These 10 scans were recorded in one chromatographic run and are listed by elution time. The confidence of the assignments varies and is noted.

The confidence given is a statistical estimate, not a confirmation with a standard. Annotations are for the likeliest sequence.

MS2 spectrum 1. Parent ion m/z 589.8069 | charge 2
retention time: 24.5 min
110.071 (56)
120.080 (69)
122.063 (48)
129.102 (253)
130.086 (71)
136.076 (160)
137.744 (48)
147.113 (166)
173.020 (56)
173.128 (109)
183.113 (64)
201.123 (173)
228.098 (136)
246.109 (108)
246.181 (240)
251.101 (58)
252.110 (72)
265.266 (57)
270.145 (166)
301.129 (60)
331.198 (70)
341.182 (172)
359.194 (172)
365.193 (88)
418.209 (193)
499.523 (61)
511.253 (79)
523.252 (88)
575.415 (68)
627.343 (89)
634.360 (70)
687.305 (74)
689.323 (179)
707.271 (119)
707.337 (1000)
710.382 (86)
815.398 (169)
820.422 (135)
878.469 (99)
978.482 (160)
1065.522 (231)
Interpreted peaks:
- 147.113: y(1)
- 523.252: y(4)
- 707.337: y(6)
- 820.422: y(7)
- 978.482: y(9)
- 1065.522: y(10)
- 201.123: b(2)
- 359.194: b(4)
- 129.102: y(1)-H2O
- 130.086: y(1)-NH3
- 418.209: y(3)-H2O
- 689.323: y(6)-H2O
- 183.113: b(2)-H2O
- 270.145: b(3)-H2O
- 341.182: b(4)-H2O
- 173.128: a(2)
- 331.198: a(4)
- 228.098: int SSA-H2O
- 246.109: int SSA
Call: ISSAIPSSW(+15.99)SK (prob. 0.70)

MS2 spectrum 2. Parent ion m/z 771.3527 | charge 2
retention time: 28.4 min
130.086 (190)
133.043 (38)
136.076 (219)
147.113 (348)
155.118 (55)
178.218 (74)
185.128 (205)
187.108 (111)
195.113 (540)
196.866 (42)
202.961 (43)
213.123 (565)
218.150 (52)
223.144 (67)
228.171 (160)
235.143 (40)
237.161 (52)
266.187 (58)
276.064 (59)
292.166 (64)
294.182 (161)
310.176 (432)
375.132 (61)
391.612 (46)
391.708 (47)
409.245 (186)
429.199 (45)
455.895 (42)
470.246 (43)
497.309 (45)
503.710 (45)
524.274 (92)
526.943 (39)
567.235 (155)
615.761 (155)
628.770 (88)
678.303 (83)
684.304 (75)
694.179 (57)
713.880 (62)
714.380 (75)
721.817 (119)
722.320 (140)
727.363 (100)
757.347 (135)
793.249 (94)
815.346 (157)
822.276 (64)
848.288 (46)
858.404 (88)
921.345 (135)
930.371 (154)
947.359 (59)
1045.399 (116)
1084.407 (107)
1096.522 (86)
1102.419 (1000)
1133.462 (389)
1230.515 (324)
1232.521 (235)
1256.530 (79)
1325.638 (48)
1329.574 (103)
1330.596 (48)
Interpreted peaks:
- 147.113: y(1)
- 310.176: y(2)
- 409.245: y(3)
- 524.274: y(4)
- 684.304: y(5)
- 815.346: y(6)
- 930.371: y(7)
- 1045.399: y(8)
- 1102.419: y(9)
- 1230.515: y(10)
- 615.761: y(10)++
- 1329.574: y(11)
- 213.123: b(2)
- 497.309: b(5)
- 727.363: b(7)
- 858.404: b(8)
- 1133.462: b(10)
- 567.235: b(10)++
- 1232.521: b(11)
- 130.086: y(1)-NH3
- 292.166: y(2)-H2O
- 1084.407: y(9)-H2O
- 195.113: b(2)-H2O
- 294.182: b(3)-H2O
- 185.128: a(2)
- 187.108: int SV
- 228.171: int VK
- 276.064: int C(+57.02)D
- 375.132: int C(+57.02)DV
- 133.043: imm. C(cam)
- 136.076: imm. Y
Call: (+26.02)-VSVKGDDMC(+57.02)DVYK (prob. 0.65)

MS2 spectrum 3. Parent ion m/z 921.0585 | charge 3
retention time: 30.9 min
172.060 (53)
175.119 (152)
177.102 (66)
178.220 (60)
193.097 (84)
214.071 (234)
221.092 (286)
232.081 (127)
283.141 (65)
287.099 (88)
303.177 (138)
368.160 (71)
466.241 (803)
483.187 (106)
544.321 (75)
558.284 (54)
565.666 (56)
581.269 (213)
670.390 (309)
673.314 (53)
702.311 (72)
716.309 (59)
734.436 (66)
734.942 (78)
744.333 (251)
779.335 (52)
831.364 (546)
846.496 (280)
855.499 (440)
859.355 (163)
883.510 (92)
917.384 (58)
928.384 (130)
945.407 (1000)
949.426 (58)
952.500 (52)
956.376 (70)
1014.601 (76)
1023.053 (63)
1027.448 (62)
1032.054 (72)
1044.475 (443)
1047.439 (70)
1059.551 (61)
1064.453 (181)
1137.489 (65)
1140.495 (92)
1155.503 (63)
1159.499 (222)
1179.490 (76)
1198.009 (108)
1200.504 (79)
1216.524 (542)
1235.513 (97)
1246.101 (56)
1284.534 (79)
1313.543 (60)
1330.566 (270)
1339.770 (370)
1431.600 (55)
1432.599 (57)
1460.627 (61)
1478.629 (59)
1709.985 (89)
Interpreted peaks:
- 175.119: y(1)
- 303.177: y(3)
- 466.241: y(4)
- 581.269: y(5)
- 744.333: y(6)
- 831.364: y(7)
- 945.407: y(8)
- 1044.475: y(9)
- 1159.499: y(10)
- 1216.524: y(11)
- 1330.566: y(12)
- 1047.439: y(18)++
- 221.092: b(2)
- 368.160: b(3)
- 483.187: b(4)
- 1155.503: b(10)
- 1284.534: b(11)
- 1431.600: b(12)
- 716.309: b(12)++
- 859.355: b(15)++
- 928.384: y(8)-NH3
- 1027.448: y(9)-NH3
- 1313.543: y(12)-NH3
- 779.335: b(7)-H2O
- 1137.489: b(10)-H2O
- 193.097: a(2)
- 287.099: int NGD
- 1432.599: b(12) isotope
Call: YGFN(+0.98)GKEKDDEFNGDVNSYDYGAR (prob. 0.80)

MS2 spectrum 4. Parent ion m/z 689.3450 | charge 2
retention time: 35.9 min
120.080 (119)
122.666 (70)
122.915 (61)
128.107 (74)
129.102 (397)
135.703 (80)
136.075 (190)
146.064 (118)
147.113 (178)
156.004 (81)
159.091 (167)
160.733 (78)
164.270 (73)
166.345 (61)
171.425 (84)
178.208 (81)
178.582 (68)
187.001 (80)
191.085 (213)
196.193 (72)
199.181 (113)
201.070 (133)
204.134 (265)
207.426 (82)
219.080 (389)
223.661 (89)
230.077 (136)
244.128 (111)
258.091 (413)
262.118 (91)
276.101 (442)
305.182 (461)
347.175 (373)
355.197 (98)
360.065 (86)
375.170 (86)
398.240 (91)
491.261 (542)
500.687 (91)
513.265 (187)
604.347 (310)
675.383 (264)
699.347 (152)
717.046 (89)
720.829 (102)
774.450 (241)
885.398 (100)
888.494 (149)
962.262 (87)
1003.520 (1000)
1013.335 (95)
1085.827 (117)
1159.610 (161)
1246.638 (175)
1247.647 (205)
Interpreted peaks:
- 147.113: y(1)
- 204.134: y(2)
- 305.182: y(3)
- 491.261: y(4)
- 604.347: y(5)
- 675.383: y(6)
- 774.450: y(7)
- 888.494: y(8)
- 1003.520: y(9)
- 1159.610: y(11)
- 1246.638: y(12)
- 219.080: b(2)
- 276.101: b(3)
- 375.170: b(4)
- 129.102: y(1)-H2O
- 201.070: b(2)-H2O
- 258.091: b(3)-H2O
- 191.085: a(2)
- 347.175: a(4)
- 230.077: int N(+0.98)N
- 244.128: int SGV
- 398.240: int NVAL
- 159.091: imm. W
- 1247.647: y(12) isotope
Call: MSGVN(+0.98)NVALWTGK (prob. 0.95)
PTMs: deamidation on N5; Theoretical neutral mass: 1376.6758 Da; Share of listed intensity explained: 70%; Protein: Aconitase (Fjoh_1951, A5FII7); Protein positions: 245-257; Protein's organism: Flavobacterium johnsoniae

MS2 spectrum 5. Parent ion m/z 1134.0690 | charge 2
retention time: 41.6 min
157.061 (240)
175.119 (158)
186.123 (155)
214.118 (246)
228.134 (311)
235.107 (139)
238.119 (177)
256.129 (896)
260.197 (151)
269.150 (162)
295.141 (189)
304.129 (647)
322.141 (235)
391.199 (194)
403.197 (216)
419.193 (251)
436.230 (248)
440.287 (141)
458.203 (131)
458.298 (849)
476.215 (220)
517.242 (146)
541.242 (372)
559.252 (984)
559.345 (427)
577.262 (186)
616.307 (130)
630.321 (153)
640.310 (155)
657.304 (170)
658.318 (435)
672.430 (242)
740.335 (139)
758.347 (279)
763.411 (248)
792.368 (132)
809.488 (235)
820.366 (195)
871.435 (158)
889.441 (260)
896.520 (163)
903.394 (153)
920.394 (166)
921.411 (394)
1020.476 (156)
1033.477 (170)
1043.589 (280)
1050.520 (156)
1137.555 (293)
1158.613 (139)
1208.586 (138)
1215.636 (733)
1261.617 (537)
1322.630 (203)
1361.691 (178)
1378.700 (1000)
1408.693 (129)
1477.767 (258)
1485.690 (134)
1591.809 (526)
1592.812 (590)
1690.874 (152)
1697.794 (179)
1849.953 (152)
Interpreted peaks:
- 260.197: y(2)
- 458.298: y(4)
- 559.345: y(5)
- 672.430: y(6)
- 809.488: y(7)
- 896.520: y(8)
- 1043.589: y(9)
- 1158.613: y(10)
- 1215.636: y(11)
- 1378.700: y(12)
- 1477.767: y(13)
- 1591.809: y(14)
- 1690.874: y(15)
- 157.061: b(2)
- 256.129: b(3)
- 419.193: b(4)
- 476.215: b(5)
- 577.262: b(6)
- 889.441: b(9)
- 440.287: y(4)-H2O
- 238.119: b(3)-H2O
- 458.203: b(5)-H2O
- 559.252: b(6)-H2O
- 658.318: b(7)-H2O
- 871.435: b(9)-H2O
- 228.134: a(3)
- 391.199: a(4)
- 186.123: int VN-CO
- 214.118: int VN
- 235.107: int FS
- 304.129: int YGT-H2O
- 322.141: int YGT
- 1592.812: y(14) isotope
Call: (+42.01)-GGVYGTVNVYGDFSHLTPTIK (prob. 0.80)

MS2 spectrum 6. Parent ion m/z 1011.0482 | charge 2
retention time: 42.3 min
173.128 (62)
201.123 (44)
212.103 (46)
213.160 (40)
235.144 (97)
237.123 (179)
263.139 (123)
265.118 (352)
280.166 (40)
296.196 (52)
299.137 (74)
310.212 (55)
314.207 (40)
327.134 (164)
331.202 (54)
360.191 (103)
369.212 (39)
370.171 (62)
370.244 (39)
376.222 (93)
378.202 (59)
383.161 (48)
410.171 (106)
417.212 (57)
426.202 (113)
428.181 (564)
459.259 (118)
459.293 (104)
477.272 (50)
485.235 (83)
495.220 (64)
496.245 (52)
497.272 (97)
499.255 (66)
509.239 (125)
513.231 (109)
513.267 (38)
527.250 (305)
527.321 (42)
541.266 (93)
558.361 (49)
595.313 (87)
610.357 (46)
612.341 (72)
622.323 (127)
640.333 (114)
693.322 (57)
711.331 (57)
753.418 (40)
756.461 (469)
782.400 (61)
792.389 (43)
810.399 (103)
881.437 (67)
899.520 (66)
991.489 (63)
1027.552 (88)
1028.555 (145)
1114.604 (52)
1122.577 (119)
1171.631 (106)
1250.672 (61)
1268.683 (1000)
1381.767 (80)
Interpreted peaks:
- 459.293: y(4)
- 558.361: y(5)
- 756.461: y(7)
- 899.520: y(8)
- 1114.604: y(11)
- 1171.631: y(12)
- 1268.683: y(13)
- 1381.767: y(14)
- 265.118: b(2)
- 428.181: b(3)
- 527.250: b(4)
- 640.333: b(5)
- 753.418: b(6)
- 1122.577: b(11)
- 370.244: y(3)-H2O
- 477.272: y(9)-NH3++
- 1250.672: y(13)-H2O
- 410.171: b(3)-H2O
- 509.239: b(4)-H2O
- 622.323: b(5)-H2O
- 237.123: a(2)
- 499.255: a(4)
- 612.341: a(5)
- 173.128: int TV-CO
- 201.123: int TV
- 212.103: int PGG
- 213.160: int VL
- 235.144: int YV-CO
- 263.139: int YV
- 299.137: int PGGS
- 327.134: int YY
- 369.212: int PTVA
- 370.171: int PGGSA
- 376.222: int YVL
- 426.202: int YYV
- 497.272: int PTVAQ
- 513.231: int PGGSAE(+14.02)
- 610.357: int PTVAQI
Call: TYYVLLPGGSAE(+14.02)PTVAQIK (prob. 0.90)
PTMs: methylation on E12; Theoretical neutral mass: 2020.0881 Da; Share of listed intensity explained: 76%; Protein: Endonuclease/exonuclease/phosphatase (Fjoh_0074, A5FNW0); Protein positions: 263-281; Protein's organism: Flavobacterium johnsoniae

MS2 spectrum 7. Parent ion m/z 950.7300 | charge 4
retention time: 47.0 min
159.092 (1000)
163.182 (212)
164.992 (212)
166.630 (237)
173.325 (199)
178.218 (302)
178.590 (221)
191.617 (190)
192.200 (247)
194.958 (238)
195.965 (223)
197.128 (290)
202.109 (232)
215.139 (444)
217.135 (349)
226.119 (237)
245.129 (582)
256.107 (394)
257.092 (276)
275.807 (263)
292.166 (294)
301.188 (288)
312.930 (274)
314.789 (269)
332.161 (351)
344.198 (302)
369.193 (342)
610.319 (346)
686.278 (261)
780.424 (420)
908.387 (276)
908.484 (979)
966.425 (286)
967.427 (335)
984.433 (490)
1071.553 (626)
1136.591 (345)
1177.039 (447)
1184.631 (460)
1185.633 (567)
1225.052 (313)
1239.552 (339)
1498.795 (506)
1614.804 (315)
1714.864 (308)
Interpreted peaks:
- 610.319: y(5)
- 780.424: y(7)
- 908.484: y(9)
- 1071.553: y(10)
- 1184.631: y(11)
- 1498.795: y(14)
- 1714.864: y(16)
- 1136.591: y(21)++
- 984.433: b(8)
- 966.425: b(8)-H2O
- 1239.552: b(11)-H2O
- 215.139: a(2)
- 332.161: int SPF
- 344.198: int PFV
- 967.427: b(8)-H2O isotope
- 1185.633: y(11) isotope
Call: EIYKYN(+0.98)GDVSSLASPFVTLTDSNILYGAGIGYDKK (prob. 0.90)
PTMs: deamidation on N6; Theoretical neutral mass: 3798.8880 Da; Share of listed intensity explained: 44%; Protein: PKD domain containing protein (Fjoh_1410, A5FK25); Protein positions: 354-388; Protein's organism: Flavobacterium johnsoniae

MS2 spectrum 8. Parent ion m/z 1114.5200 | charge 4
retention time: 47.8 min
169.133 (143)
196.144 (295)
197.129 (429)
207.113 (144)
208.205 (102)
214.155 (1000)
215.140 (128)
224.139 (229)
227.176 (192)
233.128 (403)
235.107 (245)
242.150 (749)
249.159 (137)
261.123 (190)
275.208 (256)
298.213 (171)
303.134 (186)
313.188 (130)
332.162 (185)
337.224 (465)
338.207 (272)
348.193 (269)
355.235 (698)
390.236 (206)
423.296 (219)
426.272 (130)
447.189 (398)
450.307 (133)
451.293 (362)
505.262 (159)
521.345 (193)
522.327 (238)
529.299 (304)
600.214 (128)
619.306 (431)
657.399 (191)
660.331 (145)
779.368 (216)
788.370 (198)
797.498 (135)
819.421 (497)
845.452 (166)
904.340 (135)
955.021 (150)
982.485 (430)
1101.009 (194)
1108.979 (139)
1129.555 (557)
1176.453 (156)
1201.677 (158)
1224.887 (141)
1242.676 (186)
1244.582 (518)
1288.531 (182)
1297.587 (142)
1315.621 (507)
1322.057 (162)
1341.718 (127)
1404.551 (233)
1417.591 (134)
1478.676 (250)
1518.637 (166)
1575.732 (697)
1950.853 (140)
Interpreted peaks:
- 275.208: y(2)
- 390.236: y(3)
- 505.262: y(4)
- 619.306: y(5)
- 819.421: y(7)
- 982.485: y(8)
- 1129.555: y(9)
- 1244.582: y(10)
- 1315.621: y(11)
- 1478.676: y(12)
- 1575.732: y(13)
- 788.370: y(13)++
- 242.150: b(2)
- 355.235: b(3)
- 779.368: y(13)-H2O++
- 224.139: b(2)-H2O
- 337.224: b(3)-H2O
- 338.207: b(3)-NH3
- 450.307: b(4)-H2O
- 451.293: b(4)-NH3
- 521.345: b(5)-H2O
- 522.327: b(5)-NH3
- 797.498: b(7)-H2O
- 1242.676: b(12)-NH3
- 214.155: a(2)
- 197.129: int IT-H2O
- 207.113: int AY-CO
- 215.140: int IT
- 227.176: int IL
- 233.128: int PY-CO
- 235.107: int AY
- 261.123: int PY
- 298.213: int LIA
- 332.162: int PYA
- 348.193: int IAY
- 447.189: int PYAD
Call: QILIAYITGATNGWDHNYDALTMDSNPYADFYSINDDKK as its M+1 isotope (prob. 0.80) or QILIAYITGATN(+0.98)GWDHNYDALTMDSNPYADFYSINDDKK (prob. 0.10)
Protein: T9SS type A sorting domain-containing protein (Fjoh_3108, A5FF99); Protein positions: 71-109; Protein's organism: Flavobacterium johnsoniae

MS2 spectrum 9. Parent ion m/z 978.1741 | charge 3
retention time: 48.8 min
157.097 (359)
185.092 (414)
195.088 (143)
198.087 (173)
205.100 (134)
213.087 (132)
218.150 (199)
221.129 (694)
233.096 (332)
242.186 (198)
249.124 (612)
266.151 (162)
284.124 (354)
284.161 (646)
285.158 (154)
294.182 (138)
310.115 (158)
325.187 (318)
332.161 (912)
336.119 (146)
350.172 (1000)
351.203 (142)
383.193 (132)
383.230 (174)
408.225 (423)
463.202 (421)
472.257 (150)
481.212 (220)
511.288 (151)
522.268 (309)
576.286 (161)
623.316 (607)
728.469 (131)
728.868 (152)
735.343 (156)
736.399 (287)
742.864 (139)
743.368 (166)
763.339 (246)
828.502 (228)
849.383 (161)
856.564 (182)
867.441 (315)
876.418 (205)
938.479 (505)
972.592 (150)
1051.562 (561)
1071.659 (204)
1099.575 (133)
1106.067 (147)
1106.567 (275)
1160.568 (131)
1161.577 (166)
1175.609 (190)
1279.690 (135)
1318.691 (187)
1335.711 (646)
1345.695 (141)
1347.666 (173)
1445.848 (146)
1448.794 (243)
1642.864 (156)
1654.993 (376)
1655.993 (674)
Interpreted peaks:
- 294.182: y(2)
- 351.203: y(3)
- 408.225: y(4)
- 522.268: y(5)
- 623.316: y(6)
- 736.399: y(7)
- 867.441: y(8)
- 938.479: y(9)
- 1051.562: y(10)
- 1335.711: y(13)
- 1448.794: y(14)
- 1642.864: y(16)
- 1106.067: y(22)++
- 249.124: b(2)
- 350.172: b(3)
- 481.212: b(4)
- 1175.609: b(11)
- 1347.666: b(13)
- 742.864: b(14)++
- 1318.691: y(13)-NH3
- 332.161: b(3)-H2O
- 463.202: b(4)-H2O
- 576.286: b(5)-H2O
- 876.418: b(17)-NH3++
- 221.129: a(2)
- 185.092: int PD-CO
- 195.088: int GH
- 205.100: int TM-CO
- 213.087: int PD
- 233.096: int TM
- 242.186: int IK
- 284.124: int PDA
- 285.158: int IGN
- 310.115: int N(+0.98)GH
- 383.193: int PDAV
- 743.368: b(14)++ isotope
- 1106.567: y(22)++ isotope
Call: TFTMIKPDAVAN(+0.98)GHIGNILAMITNGGFK (prob. 0.95)
PTMs: deamidation on N12; Theoretical neutral mass: 2931.4987 Da; Share of listed intensity explained: 67%; Protein: Nucleoside diphosphate kinase (ndk, A5F9Z6); Protein positions: 6-33; Protein's organism: Flavobacterium johnsoniae

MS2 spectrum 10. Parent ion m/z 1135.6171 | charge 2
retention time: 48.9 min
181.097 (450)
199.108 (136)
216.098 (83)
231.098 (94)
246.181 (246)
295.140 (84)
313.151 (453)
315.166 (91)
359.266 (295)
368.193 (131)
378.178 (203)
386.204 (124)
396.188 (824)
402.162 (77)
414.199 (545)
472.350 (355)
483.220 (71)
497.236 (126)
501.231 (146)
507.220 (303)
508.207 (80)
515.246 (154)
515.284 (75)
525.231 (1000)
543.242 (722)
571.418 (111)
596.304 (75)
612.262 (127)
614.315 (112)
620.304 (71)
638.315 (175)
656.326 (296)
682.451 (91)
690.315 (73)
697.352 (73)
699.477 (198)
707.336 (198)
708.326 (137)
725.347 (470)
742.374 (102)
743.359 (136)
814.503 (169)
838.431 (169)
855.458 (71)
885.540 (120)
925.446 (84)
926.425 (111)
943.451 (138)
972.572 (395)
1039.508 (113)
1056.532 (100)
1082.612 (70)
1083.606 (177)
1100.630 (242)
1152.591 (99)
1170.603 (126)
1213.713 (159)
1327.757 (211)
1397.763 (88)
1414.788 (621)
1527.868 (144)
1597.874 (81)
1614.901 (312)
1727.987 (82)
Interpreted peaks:
- 246.181: y(2)
- 359.266: y(3)
- 472.350: y(4)
- 571.418: y(5)
- 699.477: y(6)
- 814.503: y(7)
- 885.540: y(8)
- 972.572: y(9)
- 1100.630: y(10)
- 1213.713: y(11)
- 1327.757: y(12)
- 1414.788: y(13)
- 1527.868: y(14)
- 1614.901: y(15)
- 1727.987: y(16)
- 199.108: b(2)
- 313.151: b(3)
- 414.199: b(4)
- 543.242: b(5)
- 656.326: b(6)
- 743.359: b(7)
- 1170.603: b(11)
- 682.451: y(6)-NH3
- 1082.612: y(10)-H2O
- 1083.606: y(10)-NH3
- 1397.763: y(13)-NH3
- 1597.874: y(15)-NH3
- 181.097: b(2)-H2O
- 295.140: b(3)-H2O
- 396.188: b(4)-H2O
- 525.231: b(5)-H2O
- 638.315: b(6)-H2O
- 725.347: b(7)-H2O
- 838.431: b(8)-H2O
- 1039.508: b(10)-H2O
- 1152.591: b(11)-H2O
- 386.204: a(4)
- 515.246: a(5)
- 216.098: int NT
- 231.098: int TE
- 315.166: int ISN
- 402.162: int GNTE
Call: (+42.01)-VGNTELSISNLQSADQVLLVK (prob. 0.90)
PTMs: acetylation on the N-terminus; Theoretical neutral mass: 2269.2165 Da; Share of listed intensity explained: 80%; Protein: RemA (remA, A5FLS4); Protein positions: 1400-1420; Protein's organism: Flavobacterium johnsoniae

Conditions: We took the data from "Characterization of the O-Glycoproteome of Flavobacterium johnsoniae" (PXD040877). Sample species: Flavobacterium johnsoniae UW101. Sample conditions: strain: UW101; extract: SDS-PAGE gel bands, trypsin digest. Protein cleavage by trypsin. These spectra were measured on Orbitrap Fusion Lumos.